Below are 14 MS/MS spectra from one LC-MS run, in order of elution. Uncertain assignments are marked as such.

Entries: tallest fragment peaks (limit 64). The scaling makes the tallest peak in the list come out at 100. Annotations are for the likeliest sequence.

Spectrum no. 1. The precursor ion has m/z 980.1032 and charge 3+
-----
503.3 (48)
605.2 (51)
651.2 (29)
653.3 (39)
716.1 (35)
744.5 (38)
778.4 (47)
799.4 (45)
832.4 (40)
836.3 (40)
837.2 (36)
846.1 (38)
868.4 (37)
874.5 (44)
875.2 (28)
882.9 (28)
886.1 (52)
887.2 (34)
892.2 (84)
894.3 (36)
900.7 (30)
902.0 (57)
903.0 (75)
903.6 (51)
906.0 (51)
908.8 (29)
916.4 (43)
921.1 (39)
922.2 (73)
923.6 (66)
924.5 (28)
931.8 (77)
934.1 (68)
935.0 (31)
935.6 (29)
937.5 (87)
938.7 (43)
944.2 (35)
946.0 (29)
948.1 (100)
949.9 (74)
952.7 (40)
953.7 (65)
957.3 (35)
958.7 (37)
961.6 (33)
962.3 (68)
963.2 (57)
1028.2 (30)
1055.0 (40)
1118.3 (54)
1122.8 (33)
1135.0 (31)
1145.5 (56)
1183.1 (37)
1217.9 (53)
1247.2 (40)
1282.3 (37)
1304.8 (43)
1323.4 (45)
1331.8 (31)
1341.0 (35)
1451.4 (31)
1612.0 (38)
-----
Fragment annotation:
- y5+, 503.3
- y8+ +AEQ[Deamidated], 832.4
- y9+ +A, 903.6
- b5+, 651.2
- b7+ +GQ, 836.3
- b16++, 846.1
- b23++, 1217.9
- b25++ +GA, 1282.3
- b26++ +V, 1331.8
- b8-H2O+, 875.2
Rank 1: ETPWHGQGQDQGQGPSQESAAEQ[Deamidated]GAVEK picked at isotope +1, probability 35%; else something unlisted, probability 65%

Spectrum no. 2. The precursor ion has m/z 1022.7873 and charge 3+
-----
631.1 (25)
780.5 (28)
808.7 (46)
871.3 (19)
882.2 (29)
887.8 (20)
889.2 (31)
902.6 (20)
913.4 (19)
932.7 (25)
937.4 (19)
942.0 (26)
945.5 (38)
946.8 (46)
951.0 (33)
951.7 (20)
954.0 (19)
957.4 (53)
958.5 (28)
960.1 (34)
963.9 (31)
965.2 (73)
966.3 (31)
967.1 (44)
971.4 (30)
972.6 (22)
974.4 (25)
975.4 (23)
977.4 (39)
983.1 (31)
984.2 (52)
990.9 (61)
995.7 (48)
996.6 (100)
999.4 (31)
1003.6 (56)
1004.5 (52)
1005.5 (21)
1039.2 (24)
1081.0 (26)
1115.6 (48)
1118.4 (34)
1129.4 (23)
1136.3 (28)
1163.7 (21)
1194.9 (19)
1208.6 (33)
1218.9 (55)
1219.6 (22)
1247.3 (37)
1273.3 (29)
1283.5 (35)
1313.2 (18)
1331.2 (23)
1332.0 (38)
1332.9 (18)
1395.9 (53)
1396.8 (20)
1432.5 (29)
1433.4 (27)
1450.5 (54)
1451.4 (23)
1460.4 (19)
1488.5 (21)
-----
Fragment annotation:
- y6+, 631.1
- y8+ +EQ[Deamidated], 889.2
- y9+ +A, 960.1
- y11+ +SA, 1118.4
- y12+ +E, 1247.3
- y15++ +PSQ, 780.5
- y16++ +G, 808.7
- y19++ +QGQ, 965.2
- y22++ +GQD, 1115.6
- y26+++, 913.4
- b10+, 1136.3
- b18++, 974.4
- b26++, 1332.0
- b27++ +E, 1395.9
- y8-H2O+, 871.3
- b13-NH3+, 1432.5
- b14-H2O+, 1488.5
- b13-NH3+ M+1, 1433.4
Rank 1: ETPWHGQGQDQGQGPSQESAAEQ[Deamidated]GAVEKQ picked at isotope +1, probability 80%; else something unlisted, probability 20%

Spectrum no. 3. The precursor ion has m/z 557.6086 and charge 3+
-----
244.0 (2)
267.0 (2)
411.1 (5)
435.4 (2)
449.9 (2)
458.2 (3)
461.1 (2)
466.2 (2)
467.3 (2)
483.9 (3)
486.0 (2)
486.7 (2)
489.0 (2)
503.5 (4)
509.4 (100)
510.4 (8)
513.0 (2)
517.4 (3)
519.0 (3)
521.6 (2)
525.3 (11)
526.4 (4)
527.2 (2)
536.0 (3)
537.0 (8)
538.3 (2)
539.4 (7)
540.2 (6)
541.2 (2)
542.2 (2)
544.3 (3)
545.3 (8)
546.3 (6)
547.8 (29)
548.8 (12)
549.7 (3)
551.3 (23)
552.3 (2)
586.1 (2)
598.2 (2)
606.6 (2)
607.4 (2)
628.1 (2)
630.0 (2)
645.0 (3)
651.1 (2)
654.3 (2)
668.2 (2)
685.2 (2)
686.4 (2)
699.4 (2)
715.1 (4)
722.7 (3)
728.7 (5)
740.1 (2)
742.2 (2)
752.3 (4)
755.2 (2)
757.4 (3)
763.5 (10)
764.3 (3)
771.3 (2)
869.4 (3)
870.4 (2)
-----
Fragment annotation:
- y3+ +WPR, 458.2
- y5+ +EV, 686.4
- y12++, 763.5
- y12+++, 509.4
- b7+, 771.3
- precursor-H2O+++, 551.3
Rank 1: GSPQYTHVNEVWPR picked at isotope +1, probability 75%; else KALYFEYTDGTFSK picked at isotope +1, probability 5%; else something unlisted, probability 20%
Another sequence also explains some of the peaks.

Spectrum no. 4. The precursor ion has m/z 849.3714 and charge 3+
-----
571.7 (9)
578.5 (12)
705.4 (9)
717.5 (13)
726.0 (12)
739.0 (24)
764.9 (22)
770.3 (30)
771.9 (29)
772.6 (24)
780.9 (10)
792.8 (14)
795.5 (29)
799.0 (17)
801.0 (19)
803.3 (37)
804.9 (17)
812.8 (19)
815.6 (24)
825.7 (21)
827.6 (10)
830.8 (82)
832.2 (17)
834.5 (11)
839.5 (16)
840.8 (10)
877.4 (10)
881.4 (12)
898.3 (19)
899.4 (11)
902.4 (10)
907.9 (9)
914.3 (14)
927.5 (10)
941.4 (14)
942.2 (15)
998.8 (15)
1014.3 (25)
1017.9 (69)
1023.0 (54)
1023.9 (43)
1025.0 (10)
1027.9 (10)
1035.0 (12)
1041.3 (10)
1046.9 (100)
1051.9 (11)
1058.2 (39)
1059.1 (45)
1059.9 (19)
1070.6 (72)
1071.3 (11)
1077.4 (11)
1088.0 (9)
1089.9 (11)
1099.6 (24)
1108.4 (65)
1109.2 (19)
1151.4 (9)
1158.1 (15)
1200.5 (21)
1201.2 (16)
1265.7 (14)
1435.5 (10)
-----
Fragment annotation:
- y13++, 877.4
- y14++ +E, 941.4
- y15++ +Y, 1023.0
- y16++ +A, 1058.2
- y17++ +V, 1108.4
- y19++ +SV, 1201.2
- b16++, 914.3
- b18-H2O++, 1046.9
Rank 1: GSSVVAYEGQSWHDYC[Carbamidomethyl]FHC[Carbamidomethyl]KK picked at isotope +1, probability 55%; else GSSVVAYEGQ[Deamidated]SWHDYC[Carbamidomethyl]FHC[Carbamidomethyl]KK, probability 30%; else something unlisted, probability 15%
The extra dalton could be deamidation or an isotope peak.

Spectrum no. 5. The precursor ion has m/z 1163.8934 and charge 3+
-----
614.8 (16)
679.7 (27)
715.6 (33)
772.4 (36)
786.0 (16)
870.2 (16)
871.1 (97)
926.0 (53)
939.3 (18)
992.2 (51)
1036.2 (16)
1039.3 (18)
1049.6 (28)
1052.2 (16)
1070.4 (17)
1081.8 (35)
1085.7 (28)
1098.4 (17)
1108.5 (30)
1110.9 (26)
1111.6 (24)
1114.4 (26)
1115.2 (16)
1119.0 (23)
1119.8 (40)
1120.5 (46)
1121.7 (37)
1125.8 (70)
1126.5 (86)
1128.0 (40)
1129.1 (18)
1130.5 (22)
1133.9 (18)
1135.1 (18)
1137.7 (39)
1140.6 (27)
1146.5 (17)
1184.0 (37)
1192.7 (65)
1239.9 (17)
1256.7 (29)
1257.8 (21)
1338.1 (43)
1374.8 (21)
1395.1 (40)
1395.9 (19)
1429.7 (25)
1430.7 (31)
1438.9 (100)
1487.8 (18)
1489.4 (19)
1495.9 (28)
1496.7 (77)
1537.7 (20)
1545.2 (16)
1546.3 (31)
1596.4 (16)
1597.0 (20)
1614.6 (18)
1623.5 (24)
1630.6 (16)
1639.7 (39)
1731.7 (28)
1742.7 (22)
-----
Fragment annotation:
- y11+, 1140.6
- y14+ +AMS, 1429.7
- y14++, 715.6
- y17++ +PVN[Deamidated], 871.1
- y19++ +NQ, 992.2
- y23++, 1192.7
- y24++ +Q, 1256.7
- y25++ +Y, 1338.1
- y26++ +N, 1395.1
- y27++ +S, 1438.9
- y30++ +TVD, 1596.4
- y31++ +S, 1639.7
- b31++, 1623.5
Rank 1: IPSTVDSNYQQSSVNQPVN[Deamidated]AMSSQAANARPTPK picked at isotope +1, probability 45%; else IPSTVDSN[Deamidated]YQQSSVNQPVN[Deamidated]AMSSQAANARPTPK, probability 15%; else IPSTVDSNYQQSSVN[Deamidated]QPVN[Deamidated]AMSSQAANARPTPK, probability 5%; else something unlisted, probability 35%

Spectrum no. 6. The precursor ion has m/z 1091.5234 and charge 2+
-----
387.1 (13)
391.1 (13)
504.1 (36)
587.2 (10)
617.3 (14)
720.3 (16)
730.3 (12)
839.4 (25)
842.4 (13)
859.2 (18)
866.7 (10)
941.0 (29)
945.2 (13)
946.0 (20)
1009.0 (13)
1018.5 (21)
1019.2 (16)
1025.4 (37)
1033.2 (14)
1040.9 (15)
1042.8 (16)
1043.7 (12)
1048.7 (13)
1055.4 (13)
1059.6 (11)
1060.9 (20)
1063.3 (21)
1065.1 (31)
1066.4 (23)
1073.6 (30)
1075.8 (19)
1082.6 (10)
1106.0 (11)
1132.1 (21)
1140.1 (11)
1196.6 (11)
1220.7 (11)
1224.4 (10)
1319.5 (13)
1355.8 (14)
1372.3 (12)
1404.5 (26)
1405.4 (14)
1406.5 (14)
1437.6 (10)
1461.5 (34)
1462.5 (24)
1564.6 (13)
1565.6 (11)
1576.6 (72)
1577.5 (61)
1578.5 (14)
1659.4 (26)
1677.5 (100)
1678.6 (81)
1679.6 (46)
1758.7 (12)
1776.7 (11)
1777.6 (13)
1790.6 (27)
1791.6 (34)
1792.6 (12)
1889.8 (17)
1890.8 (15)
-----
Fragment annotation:
- y5+, 617.3
- y6+ +L, 730.3
- y7+ +E, 859.2
- y12+, 1404.5
- y13+ +G, 1461.5
- y14+ +N[Deamidated], 1576.6
- y15+ +T, 1677.5
- y15++, 839.4
- y16+ +I, 1790.6
- y17+ +V, 1889.8
- b3+ +YQV, 391.1
- b14+, 1564.6
- b16+ +IV, 1776.7
- y3-H2O+, 387.1
- b5-H2O+, 587.2
- b16-H2O+, 1758.7
- b4+ or y4+, 504.1
- b9-NH3+ or y17++, 945.2
- y12+ M+1, 1405.4
- y13+ M+1, 1462.5
- b14+ M+1, 1565.6
- y14+ M+1, 1577.5
- y15+ M+1, 1678.6
- b16+ M+1, 1777.6
- y16+ M+1, 1791.6
- y17+ M+1, 1890.8
Rank 1: YQVITN[Deamidated]GGQC[Carbamidomethyl]EAELIVEEK picked at isotope +1, probability 90%
Intensity explained: 52%

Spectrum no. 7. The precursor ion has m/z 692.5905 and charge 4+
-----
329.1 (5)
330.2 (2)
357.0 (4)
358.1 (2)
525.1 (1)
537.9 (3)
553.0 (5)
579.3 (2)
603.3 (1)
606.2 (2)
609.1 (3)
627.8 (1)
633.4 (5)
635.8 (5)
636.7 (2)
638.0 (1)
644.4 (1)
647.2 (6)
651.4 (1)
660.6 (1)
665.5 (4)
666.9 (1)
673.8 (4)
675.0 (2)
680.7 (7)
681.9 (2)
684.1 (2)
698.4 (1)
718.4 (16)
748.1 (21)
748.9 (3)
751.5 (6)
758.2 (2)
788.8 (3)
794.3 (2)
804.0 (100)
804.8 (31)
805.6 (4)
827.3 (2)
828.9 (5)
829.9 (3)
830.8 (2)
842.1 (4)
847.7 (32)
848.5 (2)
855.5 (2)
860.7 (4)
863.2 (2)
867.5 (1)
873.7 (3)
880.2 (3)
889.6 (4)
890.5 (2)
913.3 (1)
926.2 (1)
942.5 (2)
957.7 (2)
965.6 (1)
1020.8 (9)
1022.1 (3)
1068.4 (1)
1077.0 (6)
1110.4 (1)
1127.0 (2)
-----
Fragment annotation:
- y6+, 647.2
- y7+ +T, 748.1
- y8+ +V, 847.7
- b6+, 609.1
- b14++, 804.0
- y7+ M+1, 748.9
- y8+ M+1, 848.5
Rank 1: CGGMLFDQRQVDRTLVTVTPQGSCR, probability 60%; else something unlisted, probability 40%

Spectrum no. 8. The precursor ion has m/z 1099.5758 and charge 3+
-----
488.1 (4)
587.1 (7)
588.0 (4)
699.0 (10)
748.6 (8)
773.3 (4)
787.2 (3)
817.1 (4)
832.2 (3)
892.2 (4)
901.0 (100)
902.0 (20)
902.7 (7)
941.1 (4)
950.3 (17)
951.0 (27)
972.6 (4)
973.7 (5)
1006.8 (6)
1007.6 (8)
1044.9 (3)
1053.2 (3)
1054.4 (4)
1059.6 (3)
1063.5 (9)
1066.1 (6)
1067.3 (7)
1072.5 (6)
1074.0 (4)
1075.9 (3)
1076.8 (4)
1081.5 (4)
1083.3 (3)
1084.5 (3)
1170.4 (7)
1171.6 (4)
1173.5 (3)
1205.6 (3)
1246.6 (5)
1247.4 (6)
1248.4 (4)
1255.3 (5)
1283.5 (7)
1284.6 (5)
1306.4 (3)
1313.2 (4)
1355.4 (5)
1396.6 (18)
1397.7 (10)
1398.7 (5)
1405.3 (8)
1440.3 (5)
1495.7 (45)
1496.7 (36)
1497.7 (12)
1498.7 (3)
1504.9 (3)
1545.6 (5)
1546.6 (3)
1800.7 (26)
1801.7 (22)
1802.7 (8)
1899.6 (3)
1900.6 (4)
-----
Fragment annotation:
- y4+, 488.1
- y5+ +V, 587.1
- y7+ +TV, 787.2
- y14+, 1545.6
- y14++, 773.3
- y17+ +PAS, 1800.7
- y17++, 901.0
- y18++ +V, 951.0
- y19++ +I, 1006.8
- y20++ +I, 1063.5
- y25++, 1306.4
- b11+, 1170.4
- b12+ +I, 1283.5
- b13+ +I, 1396.6
- b13++, 699.0
- b14+ +V, 1495.7
- y20-H2O++, 1054.4
- b11+ M+1, 1171.6
- b12+ M+1, 1284.6
- b13+ M+1, 1397.7
- b14+ M+1, 1496.7
- y14+ M+1, 1546.6
- y17+ M+1, 1801.7
Rank 1: VVIKEDGTQSLIIVPASPSDSGEWTVVAQNR picked at isotope +1, probability 85%; else something unlisted, probability 15%
Intensity explained: 63%

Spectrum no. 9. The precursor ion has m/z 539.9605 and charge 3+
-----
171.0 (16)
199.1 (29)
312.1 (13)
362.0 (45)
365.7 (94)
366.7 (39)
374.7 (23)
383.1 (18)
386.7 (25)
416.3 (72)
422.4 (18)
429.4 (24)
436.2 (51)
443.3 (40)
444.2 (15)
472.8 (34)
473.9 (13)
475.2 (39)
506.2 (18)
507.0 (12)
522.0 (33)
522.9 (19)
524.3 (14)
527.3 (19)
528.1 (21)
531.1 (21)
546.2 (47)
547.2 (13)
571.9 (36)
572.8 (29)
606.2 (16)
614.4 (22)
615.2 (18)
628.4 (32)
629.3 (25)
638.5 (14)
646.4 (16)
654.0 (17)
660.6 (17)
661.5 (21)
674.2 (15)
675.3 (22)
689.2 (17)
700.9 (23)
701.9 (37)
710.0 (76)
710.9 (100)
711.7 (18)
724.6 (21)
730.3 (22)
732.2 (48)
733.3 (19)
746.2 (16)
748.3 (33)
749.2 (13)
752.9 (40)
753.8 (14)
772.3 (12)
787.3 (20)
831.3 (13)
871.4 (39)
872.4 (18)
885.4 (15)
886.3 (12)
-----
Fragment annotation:
- y8+, 732.2
- b9+, 787.3
- b16++, 700.9
- b4+ or y9++, 416.3
- b8+ or y16++, 730.3
- y8+ M+1, 733.3
Rank 1: GTKEAVSGGVMGAVGVAK, probability 25%; else something unlisted, probability 75%

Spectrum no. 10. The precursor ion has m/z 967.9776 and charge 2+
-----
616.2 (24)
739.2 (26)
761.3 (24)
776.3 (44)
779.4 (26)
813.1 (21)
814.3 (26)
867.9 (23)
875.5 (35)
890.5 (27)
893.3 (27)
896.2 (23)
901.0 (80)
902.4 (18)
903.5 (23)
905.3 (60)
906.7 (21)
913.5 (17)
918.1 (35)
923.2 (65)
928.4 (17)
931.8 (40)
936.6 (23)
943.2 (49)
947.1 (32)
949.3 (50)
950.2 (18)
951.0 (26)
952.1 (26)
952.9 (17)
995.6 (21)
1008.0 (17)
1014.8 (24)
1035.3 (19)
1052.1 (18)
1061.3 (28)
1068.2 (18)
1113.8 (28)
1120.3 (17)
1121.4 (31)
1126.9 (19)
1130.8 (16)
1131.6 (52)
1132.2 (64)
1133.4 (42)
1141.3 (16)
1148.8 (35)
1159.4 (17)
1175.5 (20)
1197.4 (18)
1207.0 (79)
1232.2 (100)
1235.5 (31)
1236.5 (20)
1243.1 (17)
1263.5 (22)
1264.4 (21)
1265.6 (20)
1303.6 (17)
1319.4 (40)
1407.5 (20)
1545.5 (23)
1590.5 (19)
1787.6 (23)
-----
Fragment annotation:
- y6+, 616.2
- y7+ +C[Carbamidomethyl], 776.3
- y8+ +V, 875.5
- y9+ +C[Carbamidomethyl], 1035.3
- y10+ +L, 1148.8
- y11+ +S, 1235.5
- b10+, 1159.4
- b11+ +C[Carbamidomethyl], 1319.4
- b14+ +N[Deamidated]GV, 1590.5
- y11+ M+1, 1236.5
Rank 1: VLDVLC[Carbamidomethyl]SLC[Carbamidomethyl]VC[Carbamidomethyl]N[Deamidated]GVAVR, probability 75%; else something unlisted, probability 25%

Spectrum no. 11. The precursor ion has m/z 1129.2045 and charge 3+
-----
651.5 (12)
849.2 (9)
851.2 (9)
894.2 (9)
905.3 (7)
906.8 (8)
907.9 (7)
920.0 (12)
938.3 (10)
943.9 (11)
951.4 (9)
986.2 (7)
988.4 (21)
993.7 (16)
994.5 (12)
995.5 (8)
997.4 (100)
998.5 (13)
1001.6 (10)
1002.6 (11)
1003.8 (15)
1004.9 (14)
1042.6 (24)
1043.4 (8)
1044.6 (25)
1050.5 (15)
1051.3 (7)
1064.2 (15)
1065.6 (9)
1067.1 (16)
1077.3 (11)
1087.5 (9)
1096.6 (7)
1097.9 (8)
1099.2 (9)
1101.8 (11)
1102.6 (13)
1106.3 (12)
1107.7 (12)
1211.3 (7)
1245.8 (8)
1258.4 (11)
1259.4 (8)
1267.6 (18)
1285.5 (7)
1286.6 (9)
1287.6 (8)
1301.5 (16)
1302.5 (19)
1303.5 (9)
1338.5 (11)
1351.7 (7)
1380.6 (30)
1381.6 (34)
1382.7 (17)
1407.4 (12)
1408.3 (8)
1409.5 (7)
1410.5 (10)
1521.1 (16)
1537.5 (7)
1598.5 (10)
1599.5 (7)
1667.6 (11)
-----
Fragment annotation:
- y12+, 1301.5
- y12++, 651.5
- y16++, 894.2
- y17++ +N, 951.4
- y19++ +PE, 1064.2
- b13+, 1598.5
- b15++ +PL, 905.3
- b17++ +FQ, 1042.6
- y9-H2O+, 1002.6
- b10+ or y22++, 1258.4
- b13+ M+1, 1599.5
Rank 1: FILDGWHEMEPENPLFQPSPSM[Oxidation]NNLVAQK picked at isotope +1, probability 15%; else FILDGWHEMEPEN[Deamidated]PLFQPSPSM[Oxidation]NNLVAQK, probability 10%; else FILDGWHEMEPENPLFQPSPSM[Oxidation]NN[Deamidated]LVAQK, probability 10%; else FILDGWHEMEPENPLFQPSPSM[Oxidation]N[Deamidated]NLVAQK, probability 10%; else something unlisted, probability 55%

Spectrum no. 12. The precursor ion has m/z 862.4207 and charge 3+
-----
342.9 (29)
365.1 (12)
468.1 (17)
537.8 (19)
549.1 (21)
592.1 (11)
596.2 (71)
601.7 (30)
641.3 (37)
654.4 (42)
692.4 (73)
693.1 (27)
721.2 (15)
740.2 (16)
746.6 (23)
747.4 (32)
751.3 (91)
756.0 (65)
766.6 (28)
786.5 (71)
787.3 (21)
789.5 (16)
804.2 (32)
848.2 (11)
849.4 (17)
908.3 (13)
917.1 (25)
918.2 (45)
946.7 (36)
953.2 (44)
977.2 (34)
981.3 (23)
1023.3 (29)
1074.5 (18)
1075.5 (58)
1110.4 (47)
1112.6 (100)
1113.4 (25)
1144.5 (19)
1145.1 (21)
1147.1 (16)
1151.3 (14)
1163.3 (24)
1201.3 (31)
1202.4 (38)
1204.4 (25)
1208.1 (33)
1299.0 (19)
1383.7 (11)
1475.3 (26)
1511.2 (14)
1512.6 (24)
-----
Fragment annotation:
- y5+, 549.1
- y9+, 1074.5
- y9++, 537.8
- y12+ +PVI, 1383.7
- y12++, 692.4
- y13++ +G, 721.2
- y17++, 981.3
- y17+++, 654.4
- b11+, 1202.4
- b11++, 601.7
- b17++, 953.2
- b19++ +MI, 1075.5
- b12-H2O++, 641.3
- b14-H2O++, 747.4
Rank 1: QKPDGVFQ[Deamidated]EDGPVIHQEMIGGFR, probability 35%; else Q[Deamidated]KPDGVFQEDGPVIHQEMIGGFR, probability 15%; else something unlisted, probability 50%
These differ only in where the modification sits.

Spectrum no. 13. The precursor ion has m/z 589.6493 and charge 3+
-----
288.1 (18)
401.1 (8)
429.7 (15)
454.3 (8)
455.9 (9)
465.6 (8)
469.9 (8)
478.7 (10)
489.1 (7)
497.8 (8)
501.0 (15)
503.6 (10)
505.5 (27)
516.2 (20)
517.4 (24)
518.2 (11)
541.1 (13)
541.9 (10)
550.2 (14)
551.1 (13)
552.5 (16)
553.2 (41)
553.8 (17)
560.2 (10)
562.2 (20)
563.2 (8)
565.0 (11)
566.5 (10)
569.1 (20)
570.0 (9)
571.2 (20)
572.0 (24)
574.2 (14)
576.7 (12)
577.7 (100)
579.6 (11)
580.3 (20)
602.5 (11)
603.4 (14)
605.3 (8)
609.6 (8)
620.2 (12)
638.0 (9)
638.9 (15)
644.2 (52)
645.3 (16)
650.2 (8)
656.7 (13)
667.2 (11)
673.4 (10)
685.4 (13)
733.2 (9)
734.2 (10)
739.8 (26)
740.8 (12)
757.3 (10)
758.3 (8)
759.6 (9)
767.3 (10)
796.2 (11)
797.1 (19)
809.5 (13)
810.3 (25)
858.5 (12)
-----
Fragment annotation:
- y2+ +IR, 288.1
- y3+ +I, 401.1
- y4+ +D, 516.2
- y5+ +Q, 644.2
- y6+ +L, 757.3
- y7+ +T, 858.5
- y7++, 429.7
- y8++ +A, 465.6
- y9++ +A, 501.0
- y10++ +V, 550.2
- y12++ +FV, 673.4
- b4+, 569.1
- b6+ +VV, 767.3
- b10++, 562.2
- b14++, 797.1
- b5-H2O+, 650.2
- b10-H2O++, 553.2
- b4+ M+1, 570.0
- y5+ M+1, 645.3
Rank 1: Q[Deamidated]EYFVVAATLQDIIR, probability 98%
Intensity explained: 33%

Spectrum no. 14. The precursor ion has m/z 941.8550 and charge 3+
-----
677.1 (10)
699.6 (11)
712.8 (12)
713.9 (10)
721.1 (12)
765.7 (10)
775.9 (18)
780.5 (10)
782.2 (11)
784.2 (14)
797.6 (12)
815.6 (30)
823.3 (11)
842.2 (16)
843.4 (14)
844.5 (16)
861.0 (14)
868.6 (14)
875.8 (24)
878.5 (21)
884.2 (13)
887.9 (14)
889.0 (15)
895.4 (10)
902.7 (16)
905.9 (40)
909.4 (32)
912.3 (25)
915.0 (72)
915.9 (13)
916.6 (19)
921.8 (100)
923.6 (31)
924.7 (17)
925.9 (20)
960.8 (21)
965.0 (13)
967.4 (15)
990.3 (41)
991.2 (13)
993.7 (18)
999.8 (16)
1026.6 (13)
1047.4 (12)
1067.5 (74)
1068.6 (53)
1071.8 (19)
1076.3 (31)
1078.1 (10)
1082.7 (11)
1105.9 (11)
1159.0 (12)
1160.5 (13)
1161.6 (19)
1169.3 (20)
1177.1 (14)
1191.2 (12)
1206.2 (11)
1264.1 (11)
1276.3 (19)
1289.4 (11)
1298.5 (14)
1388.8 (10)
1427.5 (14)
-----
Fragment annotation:
- y10+, 1067.5
- y18++, 915.0
- b9+, 895.4
- b23++, 1161.6
- b18++ or b9-NH3+, 878.5
- y10+ M+1, 1068.6
Rank 1: DIPNGATLLVGGFGLC[Carbamidomethyl]GIPENLIGALLK picked at isotope +1, probability 55%; else something unlisted, probability 45%

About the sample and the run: Digestion: trypsin. Peptides were fragmented with CID. Fragment masses are of low resolution, good to about 0.5 m/z.